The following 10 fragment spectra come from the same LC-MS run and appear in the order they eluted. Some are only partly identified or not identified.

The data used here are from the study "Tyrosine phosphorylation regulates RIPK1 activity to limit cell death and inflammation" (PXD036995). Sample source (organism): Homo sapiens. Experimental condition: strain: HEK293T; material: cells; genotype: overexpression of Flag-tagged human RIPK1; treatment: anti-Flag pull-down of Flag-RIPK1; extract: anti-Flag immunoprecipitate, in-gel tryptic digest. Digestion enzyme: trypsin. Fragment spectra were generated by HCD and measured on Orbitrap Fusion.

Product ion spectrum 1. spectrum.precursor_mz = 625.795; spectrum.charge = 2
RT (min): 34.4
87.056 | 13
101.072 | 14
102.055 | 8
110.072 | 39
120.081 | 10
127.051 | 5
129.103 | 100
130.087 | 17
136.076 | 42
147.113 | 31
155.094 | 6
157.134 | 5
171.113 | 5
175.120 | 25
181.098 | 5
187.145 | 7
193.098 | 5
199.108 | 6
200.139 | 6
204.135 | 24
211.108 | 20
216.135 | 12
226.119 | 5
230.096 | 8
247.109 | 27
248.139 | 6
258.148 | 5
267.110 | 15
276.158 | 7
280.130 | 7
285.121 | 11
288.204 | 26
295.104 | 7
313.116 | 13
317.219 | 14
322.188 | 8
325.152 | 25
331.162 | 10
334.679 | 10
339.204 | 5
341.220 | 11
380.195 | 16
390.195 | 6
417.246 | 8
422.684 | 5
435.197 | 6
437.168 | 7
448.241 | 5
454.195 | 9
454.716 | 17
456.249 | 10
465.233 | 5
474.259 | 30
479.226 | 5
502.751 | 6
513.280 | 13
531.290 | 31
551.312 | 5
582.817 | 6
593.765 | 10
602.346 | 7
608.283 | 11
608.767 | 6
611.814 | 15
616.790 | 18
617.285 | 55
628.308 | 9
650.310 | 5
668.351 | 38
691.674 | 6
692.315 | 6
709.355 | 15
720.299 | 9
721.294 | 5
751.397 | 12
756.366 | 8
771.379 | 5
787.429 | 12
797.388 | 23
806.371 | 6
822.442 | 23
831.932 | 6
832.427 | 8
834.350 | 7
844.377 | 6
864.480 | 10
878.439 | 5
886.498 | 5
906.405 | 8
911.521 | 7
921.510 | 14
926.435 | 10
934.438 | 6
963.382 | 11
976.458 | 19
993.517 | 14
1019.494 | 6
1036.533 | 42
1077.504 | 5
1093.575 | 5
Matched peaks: p-NH3 2+ 617.285, Imm-H 110.072, y5 668.351, y4 531.290, y2 288.204, y1 175.120, b3 325.152, y6 797.388, b2 211.108, p-H2O 2+ 616.790, y7-H2O 2+ 454.716, y4-H2O 513.280, Imm-N 87.056, b8 963.382, y5 2+ 334.679, y7 926.435, b4 454.195, b6 720.299, y3 417.246, Imm-E 102.055, b4-NH3 437.168, b7 834.350, y6-H2O 2+ 390.195, b2-H2O 193.098
Top candidate: LN(-17.03)NEEHNELR 65%; or LNN(-17.03)EEHNELR 10%

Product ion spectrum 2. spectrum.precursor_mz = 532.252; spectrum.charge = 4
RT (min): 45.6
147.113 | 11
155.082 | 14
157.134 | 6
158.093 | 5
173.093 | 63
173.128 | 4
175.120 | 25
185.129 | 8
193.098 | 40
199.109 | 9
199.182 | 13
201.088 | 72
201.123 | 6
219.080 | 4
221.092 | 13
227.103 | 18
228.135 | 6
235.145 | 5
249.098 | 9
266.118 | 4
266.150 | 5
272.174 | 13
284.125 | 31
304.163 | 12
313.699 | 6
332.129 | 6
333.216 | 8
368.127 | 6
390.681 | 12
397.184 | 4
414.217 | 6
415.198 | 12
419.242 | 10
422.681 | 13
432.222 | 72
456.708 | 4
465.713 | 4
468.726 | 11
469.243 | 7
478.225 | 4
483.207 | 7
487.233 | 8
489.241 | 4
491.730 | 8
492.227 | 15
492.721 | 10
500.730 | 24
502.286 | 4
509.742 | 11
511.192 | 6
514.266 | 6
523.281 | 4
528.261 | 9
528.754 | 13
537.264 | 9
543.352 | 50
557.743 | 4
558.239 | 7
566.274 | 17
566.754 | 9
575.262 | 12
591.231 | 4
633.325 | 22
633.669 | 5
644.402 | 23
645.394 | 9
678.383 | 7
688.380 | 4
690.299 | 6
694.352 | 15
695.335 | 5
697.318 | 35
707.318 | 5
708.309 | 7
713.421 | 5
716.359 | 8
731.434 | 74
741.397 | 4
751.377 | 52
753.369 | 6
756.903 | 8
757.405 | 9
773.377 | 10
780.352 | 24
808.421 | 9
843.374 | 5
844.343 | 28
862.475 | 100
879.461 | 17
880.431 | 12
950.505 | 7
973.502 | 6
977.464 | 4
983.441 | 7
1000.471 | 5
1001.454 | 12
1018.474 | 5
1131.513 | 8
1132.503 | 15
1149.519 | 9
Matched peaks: y3 432.222, y6 751.377, internal PEG 284.125, y1 175.120, y5 694.352, b9-NH3 1132.503, b9 2+ 575.262, y3-NH3 415.198, b8-NH3 1001.454, y2 304.163, b8 2+ 509.742, b9-NH3 2+ 566.754, b2-NH3 249.098, b9 1149.519, b9-H2O 1131.513, b12-NH3 2+ 708.309, y4-NH3 514.266, b4-NH3 511.192, y4 2+ 266.150, b8-H2O 1000.471, b8 1018.474, y1-NH3 158.093, b6-NH3 843.374, b7-NH3 2+ 465.713, y8 977.464, y8 2+ 489.241
Top candidate: QHDFFK(+57.02)SAMPEGYVQER 70%

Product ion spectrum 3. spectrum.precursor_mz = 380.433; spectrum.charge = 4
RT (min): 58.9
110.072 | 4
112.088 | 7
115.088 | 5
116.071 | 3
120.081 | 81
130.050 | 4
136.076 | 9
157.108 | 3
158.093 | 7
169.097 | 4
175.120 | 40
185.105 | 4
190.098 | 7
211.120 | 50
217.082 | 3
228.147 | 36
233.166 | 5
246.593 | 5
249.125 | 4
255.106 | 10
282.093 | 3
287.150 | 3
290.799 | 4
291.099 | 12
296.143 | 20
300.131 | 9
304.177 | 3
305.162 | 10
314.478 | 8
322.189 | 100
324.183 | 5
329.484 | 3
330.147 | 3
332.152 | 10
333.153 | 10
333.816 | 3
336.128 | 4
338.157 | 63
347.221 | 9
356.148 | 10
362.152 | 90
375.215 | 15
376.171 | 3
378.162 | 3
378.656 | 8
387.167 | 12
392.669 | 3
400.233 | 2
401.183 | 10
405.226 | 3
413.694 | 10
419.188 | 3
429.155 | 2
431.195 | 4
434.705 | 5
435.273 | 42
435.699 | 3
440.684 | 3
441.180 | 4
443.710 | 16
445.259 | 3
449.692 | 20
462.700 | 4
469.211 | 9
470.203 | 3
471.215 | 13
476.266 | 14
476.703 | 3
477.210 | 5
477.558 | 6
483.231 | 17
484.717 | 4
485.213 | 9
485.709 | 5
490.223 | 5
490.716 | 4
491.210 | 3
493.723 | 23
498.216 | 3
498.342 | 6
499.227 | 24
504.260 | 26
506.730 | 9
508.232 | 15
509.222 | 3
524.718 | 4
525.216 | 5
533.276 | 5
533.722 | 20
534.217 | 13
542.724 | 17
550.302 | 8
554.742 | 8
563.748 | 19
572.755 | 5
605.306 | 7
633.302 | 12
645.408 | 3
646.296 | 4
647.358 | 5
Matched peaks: y2 322.189, Imm-F 120.081, b2-NH3 211.120, y3 435.273, y1 175.120, b2 228.147, b4 504.260, y8-H2O 2+ 499.227, b9-H2O 2+ 533.722, b7 2+ 449.692, y9-H2O 2+ 563.748, b9 2+ 542.724, y11 3+ 483.231, b3 375.215, y8 2+ 508.232, a4 476.266, b9-NH3 2+ 534.217, y2-NH3 305.162, a3 347.221, b8 2+ 485.213, y4 550.302, y1-NH3 158.093, Imm-R-NH3 112.088, y4-NH3 533.276, y9 2+ 572.755, b7-NH3 2+ 441.180, b5 2+ 336.128, b6 2+ 392.669, y1-H2O 157.108, y2-H2O 304.177, b7-H2O 2+ 440.684, p-NH3 4+ 376.171, b8-NH3 2+ 476.703
Top candidate: ARFEELNADLFR, carrying a calcium ion in place of two protons (+37.947 Da) at an undetermined site 90%

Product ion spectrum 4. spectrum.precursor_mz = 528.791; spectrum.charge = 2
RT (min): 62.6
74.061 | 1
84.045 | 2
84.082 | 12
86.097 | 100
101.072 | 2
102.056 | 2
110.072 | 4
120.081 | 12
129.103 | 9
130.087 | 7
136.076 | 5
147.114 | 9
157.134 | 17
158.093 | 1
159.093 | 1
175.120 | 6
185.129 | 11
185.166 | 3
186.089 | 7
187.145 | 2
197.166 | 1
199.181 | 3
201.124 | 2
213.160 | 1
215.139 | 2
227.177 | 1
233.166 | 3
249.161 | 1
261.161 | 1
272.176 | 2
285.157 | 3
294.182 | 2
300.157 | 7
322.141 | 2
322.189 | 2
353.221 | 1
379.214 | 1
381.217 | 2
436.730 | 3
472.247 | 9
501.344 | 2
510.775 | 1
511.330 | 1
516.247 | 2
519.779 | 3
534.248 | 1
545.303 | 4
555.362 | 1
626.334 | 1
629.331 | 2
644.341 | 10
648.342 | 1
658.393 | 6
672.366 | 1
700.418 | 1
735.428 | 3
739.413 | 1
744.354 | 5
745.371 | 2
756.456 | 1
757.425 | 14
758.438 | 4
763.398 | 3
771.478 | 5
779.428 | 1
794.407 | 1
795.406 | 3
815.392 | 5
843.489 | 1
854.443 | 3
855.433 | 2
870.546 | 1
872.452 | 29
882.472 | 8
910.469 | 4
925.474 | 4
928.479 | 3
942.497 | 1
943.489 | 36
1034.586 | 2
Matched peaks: none made
Top candidate: unidentified

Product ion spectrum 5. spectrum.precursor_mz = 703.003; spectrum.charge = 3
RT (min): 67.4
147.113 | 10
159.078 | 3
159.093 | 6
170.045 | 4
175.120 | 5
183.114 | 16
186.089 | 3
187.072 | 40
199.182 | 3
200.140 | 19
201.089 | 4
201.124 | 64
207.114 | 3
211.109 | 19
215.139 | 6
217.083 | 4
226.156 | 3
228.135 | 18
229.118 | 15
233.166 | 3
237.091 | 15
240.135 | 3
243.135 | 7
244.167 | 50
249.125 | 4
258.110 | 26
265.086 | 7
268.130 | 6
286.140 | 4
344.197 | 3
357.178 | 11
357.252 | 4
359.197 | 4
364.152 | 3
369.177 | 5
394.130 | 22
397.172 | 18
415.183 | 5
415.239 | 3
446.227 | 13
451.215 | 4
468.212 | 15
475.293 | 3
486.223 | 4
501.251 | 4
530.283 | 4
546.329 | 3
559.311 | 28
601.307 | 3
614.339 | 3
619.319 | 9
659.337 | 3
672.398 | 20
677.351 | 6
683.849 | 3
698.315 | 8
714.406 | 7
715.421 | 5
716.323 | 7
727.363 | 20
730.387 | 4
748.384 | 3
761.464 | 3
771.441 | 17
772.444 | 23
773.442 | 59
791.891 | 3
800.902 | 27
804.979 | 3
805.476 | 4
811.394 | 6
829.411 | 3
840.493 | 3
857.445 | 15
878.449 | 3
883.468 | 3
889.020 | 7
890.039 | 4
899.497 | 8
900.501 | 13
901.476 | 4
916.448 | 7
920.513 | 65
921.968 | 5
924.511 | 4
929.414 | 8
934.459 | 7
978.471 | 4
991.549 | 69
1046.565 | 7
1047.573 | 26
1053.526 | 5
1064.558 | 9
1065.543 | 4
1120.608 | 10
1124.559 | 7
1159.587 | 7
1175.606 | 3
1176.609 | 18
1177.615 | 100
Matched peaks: y13 2+ 800.902, b3 394.130, y12 2+ 727.363, y14 2+ 857.445, a2 237.091, y1 147.113, y10 2+ 619.319, y9 1124.559, b2 265.086, y8 1053.526, y15 2+ 921.968, y13-H2O 2+ 791.891, y11 2+ 683.849
Top candidate: C(+47.98)LELFSELAEDKENYKK 40%

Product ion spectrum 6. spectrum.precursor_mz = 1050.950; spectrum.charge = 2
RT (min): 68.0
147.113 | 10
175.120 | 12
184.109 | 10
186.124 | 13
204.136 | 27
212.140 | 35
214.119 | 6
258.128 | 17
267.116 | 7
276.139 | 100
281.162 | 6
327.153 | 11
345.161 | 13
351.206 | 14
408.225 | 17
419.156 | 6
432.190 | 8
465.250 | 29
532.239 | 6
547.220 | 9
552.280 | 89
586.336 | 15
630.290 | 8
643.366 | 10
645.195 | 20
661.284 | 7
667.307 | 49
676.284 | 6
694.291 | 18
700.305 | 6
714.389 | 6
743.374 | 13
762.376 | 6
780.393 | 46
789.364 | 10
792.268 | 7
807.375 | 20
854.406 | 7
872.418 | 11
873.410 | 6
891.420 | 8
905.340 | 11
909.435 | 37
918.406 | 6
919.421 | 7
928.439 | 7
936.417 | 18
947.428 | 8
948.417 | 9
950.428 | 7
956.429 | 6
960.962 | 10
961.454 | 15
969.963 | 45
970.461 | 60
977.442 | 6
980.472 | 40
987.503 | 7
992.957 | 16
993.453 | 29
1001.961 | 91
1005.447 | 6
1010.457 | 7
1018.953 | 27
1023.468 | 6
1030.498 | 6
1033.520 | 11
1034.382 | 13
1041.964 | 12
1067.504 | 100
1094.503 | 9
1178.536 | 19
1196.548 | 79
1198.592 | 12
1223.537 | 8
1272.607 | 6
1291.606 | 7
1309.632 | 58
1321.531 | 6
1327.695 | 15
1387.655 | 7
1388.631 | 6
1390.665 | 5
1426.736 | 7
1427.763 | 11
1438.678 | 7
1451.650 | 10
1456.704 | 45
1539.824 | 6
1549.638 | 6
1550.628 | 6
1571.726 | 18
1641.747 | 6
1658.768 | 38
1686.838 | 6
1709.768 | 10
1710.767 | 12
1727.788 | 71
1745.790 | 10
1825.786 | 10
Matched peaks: b2 276.139, y11 1067.504, p-H3PO4 2+ 1001.961, y6 552.280, y12 1196.548, y17-H3PO4 1727.788, y13 1309.632, y7 667.307, y8 780.393, y14 1456.704, y10 980.472, y16 1658.768, y9 909.435, b2-CH4SO 212.140, y5 465.250, y2 204.136, p-CH4SO 2+ 1018.953, b7-H3PO4 807.375, b5 645.195, y12-H2O 1178.536, b6-H3PO4 694.291, b8-H3PO4 936.417, y15 1571.726, b2-H2O 258.128, y4 408.225, y3 351.206, y2-H2O 186.124, b3-H3PO4 345.161, y1 147.113, b13-H3PO4 1451.650, b5-H3PO4 547.220, b11-H3PO4 1223.537, y9-H2O 891.420, b4-H3PO4 432.190, y18-H3PO4 2+ 928.439, b6 792.268, y14-H2O 1438.678, y8-H2O 762.376, y16-NH3 1641.747, y18 2+ 977.442
Top candidate: M(+15.99)KS(+79.97)SDFLESAELDSGGFGK 90%; or M(+15.99)KSS(+79.97)DFLESAELDSGGFGK 10%

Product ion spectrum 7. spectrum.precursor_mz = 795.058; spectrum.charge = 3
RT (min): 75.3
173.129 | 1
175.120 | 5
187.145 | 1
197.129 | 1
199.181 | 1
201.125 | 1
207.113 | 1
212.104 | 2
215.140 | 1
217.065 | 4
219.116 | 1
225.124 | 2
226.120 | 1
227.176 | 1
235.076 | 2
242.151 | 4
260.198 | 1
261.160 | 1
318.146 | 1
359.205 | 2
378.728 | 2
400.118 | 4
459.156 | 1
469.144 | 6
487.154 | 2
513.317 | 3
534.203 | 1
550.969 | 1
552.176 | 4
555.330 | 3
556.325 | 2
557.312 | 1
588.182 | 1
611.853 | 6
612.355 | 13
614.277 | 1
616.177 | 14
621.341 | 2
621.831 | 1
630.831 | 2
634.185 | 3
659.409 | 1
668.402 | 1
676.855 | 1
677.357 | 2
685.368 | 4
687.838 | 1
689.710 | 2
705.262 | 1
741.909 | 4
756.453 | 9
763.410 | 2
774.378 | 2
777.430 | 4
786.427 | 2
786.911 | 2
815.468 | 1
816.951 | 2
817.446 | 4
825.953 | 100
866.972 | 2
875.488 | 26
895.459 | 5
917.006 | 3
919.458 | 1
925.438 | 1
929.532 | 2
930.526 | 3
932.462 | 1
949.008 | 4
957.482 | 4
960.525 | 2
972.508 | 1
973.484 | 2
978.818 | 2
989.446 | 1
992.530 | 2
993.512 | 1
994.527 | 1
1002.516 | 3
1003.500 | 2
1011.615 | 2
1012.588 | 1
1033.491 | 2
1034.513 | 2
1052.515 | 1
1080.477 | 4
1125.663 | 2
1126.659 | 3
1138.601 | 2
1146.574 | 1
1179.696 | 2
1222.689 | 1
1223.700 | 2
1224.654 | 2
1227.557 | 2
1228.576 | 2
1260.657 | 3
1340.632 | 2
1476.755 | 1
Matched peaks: y14 2+ 825.953, y15 2+ 875.488, b5-H2O 616.177, y6 756.453, b4-H2O 469.144, y1 175.120, y14-NH3 2+ 817.446, y11 2+ 685.368, internal SM(+15.99)-H2O 217.065, y13 2+ 777.430, b3 400.118, internal LQ 242.151, y12 2+ 741.909, y16 2+ 949.008, y4 513.317, b5 634.185, y16-CH4SO 2+ 917.006, y17 2+ 992.530, y17-CH4SO 2+ 960.525, y14-H2O 2+ 816.951, b4 487.154, y10 2+ 621.341, y11-NH3 2+ iso1 677.357, internal SM(+15.99) 235.076, y6 2+ 378.728, y15-NH3 2+ 866.972, y10-NH3 1224.654, internal PQ 226.120, a4 459.156, y11-NH3 2+ 676.855, y9 2+ 557.312, internal VP 197.129
Top candidate: TC(+47.98)FSM(+15.99)VPALQQELDSRPQLR 85%

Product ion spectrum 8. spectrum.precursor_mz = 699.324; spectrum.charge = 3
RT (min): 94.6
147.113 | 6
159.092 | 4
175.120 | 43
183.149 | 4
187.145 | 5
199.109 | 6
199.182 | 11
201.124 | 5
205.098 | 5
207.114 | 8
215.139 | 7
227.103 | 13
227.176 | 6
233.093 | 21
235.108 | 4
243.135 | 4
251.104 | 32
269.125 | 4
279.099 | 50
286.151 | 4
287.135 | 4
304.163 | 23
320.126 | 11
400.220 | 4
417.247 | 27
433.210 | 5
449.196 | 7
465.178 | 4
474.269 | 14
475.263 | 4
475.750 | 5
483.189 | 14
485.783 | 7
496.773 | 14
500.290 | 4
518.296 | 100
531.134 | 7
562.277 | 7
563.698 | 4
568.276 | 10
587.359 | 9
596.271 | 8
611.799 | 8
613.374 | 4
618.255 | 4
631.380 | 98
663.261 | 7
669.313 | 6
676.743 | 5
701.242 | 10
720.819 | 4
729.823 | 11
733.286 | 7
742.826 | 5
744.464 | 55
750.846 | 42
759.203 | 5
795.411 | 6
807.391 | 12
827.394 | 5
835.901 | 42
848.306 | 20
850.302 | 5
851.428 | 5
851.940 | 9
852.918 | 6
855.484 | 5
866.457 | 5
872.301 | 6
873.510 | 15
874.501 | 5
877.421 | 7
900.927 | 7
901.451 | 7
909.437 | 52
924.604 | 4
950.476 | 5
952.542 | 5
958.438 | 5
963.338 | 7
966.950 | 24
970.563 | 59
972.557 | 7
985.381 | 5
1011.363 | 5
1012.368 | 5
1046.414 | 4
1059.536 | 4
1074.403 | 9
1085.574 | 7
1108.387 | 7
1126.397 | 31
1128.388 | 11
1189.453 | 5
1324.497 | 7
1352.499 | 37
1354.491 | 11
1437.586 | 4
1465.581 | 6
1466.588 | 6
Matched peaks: y4 518.296, y5 631.380, y8 970.563, y6 744.464, y15 2+ 909.437, b2 279.099, y1 175.120, y12 2+ 750.846, y14 2+ 835.901, b11 1352.499, a2 251.104, b9 1126.397, y3 417.247, y16 2+ 966.950, y2 304.163, y7 873.510, b4 483.189, internal PE 227.103, y13 2+ 807.391, internal II-CO 199.182, internal DFG 320.126, a5 568.276, b5 596.271, y10 2+ 611.799, a11 1324.497, internal YDD(+21.98)D 531.134, internal IT 215.139, y8 2+ 485.783, b9-H2O 1108.387, y15-NH3 2+ 900.927, b12 iso1 1466.588, b12 1465.581, y11 2+ 669.313, internal PE-CO 199.109, internal II 227.176, y14-NH3 2+ 827.394, internal FG 205.098, y16-NH3 2+ 958.438, internal IT-CO 187.145, y8-H2O 952.542, internal DFGI 433.210, y2-NH3 287.135, b4-H2O 465.178, y5-H2O 613.374, y4-H2O 500.290, y3-NH3 400.220, y2-H2O 286.151, a12 1437.586, internal EI 243.135
Top candidate: YDFGIYDDDPEIITLER with a sodium ion in place of a proton (+21.982 Da) (unlocalised) 90%

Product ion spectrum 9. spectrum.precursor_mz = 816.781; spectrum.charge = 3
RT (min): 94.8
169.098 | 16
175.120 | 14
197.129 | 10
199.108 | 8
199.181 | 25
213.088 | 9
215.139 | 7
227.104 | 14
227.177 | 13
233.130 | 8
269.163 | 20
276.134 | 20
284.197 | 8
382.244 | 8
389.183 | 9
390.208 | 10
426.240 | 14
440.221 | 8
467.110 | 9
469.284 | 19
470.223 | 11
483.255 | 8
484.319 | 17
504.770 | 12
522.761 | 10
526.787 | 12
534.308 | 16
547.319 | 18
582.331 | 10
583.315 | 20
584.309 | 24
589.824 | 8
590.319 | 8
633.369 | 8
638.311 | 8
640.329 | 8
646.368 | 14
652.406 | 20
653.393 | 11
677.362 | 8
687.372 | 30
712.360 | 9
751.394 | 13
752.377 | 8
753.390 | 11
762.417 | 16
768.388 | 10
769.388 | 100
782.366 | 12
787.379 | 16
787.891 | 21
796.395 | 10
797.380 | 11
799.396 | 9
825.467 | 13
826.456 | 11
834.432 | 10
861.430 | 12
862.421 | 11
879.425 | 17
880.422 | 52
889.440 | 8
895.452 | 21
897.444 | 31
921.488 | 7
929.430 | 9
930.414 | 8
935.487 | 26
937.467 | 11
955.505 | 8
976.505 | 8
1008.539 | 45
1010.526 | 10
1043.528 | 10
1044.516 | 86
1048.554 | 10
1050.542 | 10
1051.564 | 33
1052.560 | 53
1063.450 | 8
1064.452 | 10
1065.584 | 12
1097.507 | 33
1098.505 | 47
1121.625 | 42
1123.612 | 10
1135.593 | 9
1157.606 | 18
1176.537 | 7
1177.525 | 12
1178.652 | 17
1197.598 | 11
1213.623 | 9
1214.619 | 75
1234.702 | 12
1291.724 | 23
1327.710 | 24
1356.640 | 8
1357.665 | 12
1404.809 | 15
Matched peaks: y7 769.388, y9 1044.516, y11 1214.619, y8-NH3 880.422, b10 1008.539, b11 1121.625, y8 897.444, a2 199.181, y12 1327.710, y5 584.309, b13 1291.724, internal PDSGLL 583.315, internal FQ 276.134, b6 652.406, y2 269.163, y4 469.284, y10 1157.606, b4 484.319, y8-H2O 879.425, internal PA 169.098, b14 1404.809, b13 2+ 646.368, internal EP 227.104, internal KEPA 426.240, b2 227.177, b12 1234.702, b10 2+ 504.770, internal PDSGL 470.223, y11-NH3 1197.598, y9 2+ 522.761, y6 712.360, internal PD 213.088, y3 382.244, y8-H2O 2+ 440.221, internal EP-CO 199.108, internal GLL 284.197
Top candidate: LIKEPAPDSGLLGLFQGQN(+0.98)SLLH 90%; or LIKEPAPDSGLLGLFQGQ(+0.98)NSLLH 5%

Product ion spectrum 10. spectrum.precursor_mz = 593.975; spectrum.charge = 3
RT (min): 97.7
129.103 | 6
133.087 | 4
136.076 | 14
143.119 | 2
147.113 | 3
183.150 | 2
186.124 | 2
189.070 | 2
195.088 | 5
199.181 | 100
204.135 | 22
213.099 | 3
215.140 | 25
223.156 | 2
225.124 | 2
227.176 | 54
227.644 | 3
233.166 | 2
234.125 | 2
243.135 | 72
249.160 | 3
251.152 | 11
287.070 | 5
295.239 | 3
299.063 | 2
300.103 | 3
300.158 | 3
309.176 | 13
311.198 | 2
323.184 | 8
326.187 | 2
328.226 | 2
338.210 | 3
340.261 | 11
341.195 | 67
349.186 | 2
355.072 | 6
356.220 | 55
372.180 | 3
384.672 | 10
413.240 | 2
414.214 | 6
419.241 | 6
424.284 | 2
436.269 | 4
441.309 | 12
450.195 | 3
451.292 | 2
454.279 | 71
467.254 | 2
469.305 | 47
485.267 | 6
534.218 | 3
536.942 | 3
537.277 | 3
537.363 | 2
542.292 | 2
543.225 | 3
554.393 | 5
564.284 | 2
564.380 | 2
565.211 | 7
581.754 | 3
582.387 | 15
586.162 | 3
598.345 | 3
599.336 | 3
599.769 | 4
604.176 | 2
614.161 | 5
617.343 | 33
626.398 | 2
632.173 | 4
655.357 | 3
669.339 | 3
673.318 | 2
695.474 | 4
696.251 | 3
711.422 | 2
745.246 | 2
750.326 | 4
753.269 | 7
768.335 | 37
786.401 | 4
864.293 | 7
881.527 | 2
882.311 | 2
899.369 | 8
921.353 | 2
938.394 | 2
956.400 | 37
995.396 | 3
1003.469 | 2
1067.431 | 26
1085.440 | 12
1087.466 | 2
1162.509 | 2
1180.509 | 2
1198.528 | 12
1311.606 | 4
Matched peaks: a2 199.181, internal LE 243.135, y4 454.279, y3 341.195, internal ILE 356.220, b2 227.176, b4 469.305, y6 768.335, y8 956.400, y5 617.343, y9-H2O 1067.431, internal LE-CO 215.140, y2 204.135, b5 582.387, Imm-Y 136.076, y5 2+ 309.176, y10 1198.528, y9 1085.440, a4 441.309, b3 340.261, internal LH 251.152, y6 2+ 384.672, y7 899.369, y3-H2O 323.184, internal C(+47.98)YLH 565.211, y1-H2O 129.103, internal YLH 414.214, a5 554.393, internal HG 195.088, y4-H2O 436.269, b6 695.474, y11 1311.606, y10 2+ 599.769, internal IEG 300.158, internal ILE-H2O 338.210, y9-H2O 2+ 534.218, y4 2+ 227.644, y1 147.113, y7 2+ 450.195, y9 2+ 543.225, b4-H2O 451.292, b5-H2O 564.380, internal LH-CO 223.156, internal GM 189.070, y2-H2O 186.124, internal IIEG 413.240, b8 881.527, y10-H2O 1180.509, internal LE-H2O 225.124
Top candidate: IILEIIEGMC(+47.98)YLHGK 90%